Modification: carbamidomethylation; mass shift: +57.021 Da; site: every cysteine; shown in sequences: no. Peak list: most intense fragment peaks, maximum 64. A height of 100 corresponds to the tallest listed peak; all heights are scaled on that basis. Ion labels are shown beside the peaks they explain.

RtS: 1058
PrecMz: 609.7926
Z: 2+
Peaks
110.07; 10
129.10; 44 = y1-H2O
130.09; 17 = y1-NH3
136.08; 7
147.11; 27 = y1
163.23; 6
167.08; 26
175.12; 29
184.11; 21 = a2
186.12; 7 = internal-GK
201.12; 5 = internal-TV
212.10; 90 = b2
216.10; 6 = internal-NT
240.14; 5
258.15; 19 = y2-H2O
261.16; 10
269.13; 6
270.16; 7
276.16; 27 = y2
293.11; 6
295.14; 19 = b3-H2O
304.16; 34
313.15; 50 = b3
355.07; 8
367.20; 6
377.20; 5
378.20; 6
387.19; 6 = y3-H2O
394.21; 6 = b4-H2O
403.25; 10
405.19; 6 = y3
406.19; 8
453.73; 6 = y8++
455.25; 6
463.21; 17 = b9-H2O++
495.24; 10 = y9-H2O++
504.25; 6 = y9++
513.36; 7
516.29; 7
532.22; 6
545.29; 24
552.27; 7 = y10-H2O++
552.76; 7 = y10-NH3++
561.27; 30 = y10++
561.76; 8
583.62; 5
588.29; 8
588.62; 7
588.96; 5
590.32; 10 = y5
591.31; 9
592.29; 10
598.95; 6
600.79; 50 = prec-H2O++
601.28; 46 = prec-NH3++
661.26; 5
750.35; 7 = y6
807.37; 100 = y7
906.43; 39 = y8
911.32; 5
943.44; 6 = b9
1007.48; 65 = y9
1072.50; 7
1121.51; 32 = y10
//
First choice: PNTVGCGKEEK 99%
Modified residues: only the fixed ones; Calculated mass: 1217.5710 Da; Mass error: -0.3 ppm; Taxon: Homo sapiens; Measured neutral mass: 1217.571 Da; Stretches of unproven order: G7-K8

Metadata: Biological source: Homo sapiens. Sample details: material: cell line; strain: TOV112D. The protease here was trypsin. Fragmentation was carried out by HCD.